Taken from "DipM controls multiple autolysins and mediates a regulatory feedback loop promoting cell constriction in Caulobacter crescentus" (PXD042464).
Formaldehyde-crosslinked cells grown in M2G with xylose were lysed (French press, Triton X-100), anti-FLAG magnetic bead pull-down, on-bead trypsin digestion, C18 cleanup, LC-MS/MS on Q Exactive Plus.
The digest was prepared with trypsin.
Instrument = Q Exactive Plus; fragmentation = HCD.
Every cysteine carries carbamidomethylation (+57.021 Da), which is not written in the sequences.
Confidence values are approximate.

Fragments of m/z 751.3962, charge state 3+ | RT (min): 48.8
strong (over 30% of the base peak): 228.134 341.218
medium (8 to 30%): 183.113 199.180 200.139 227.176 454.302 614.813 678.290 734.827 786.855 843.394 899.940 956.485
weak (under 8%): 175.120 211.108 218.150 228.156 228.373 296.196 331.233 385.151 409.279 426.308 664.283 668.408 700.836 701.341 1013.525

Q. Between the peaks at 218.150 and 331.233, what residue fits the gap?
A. Subtraction gives 113.083, which matches the residue mass of leucine or isoleucine (L/I) (113.084).

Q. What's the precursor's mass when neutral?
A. Applying (m/z − 1.00728) × 3 yields 2251.167 Da.

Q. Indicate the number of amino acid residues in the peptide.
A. The peptide is 20 residues long.

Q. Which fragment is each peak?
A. 199.18 is internal II-CO | 200.14 is a2 | 211.11 is b2-NH3 | 218.15 is y2 | 227.18 is internal II | 228.13 is b2 | 331.23 is y3 | 341.22 is b3 | 426.31 is a4 | 454.30 is b4 | 614.81 is y10^2 | 668.41 is y6 | 700.84 is y12^2 | 701.34 is y12^2 13C | 786.86 is y14^2 | 843.39 is y15^2 | 899.94 is y16^2 | 956.49 is y17^2

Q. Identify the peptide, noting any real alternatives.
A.
- LNIIIIGDGDCREDLSHLAK 0.99

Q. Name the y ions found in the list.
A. y2, y3, y6, y10, y12, y14, y15, y16 and y17.

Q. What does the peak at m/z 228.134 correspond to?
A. The peak at m/z 228.134 is assigned to b2, which represents the first 2 residues (LN), charge 1+.

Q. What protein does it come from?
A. Glycosyltransferase (CCNA_00466, A0A0H3C5G9), residues 264 to 283.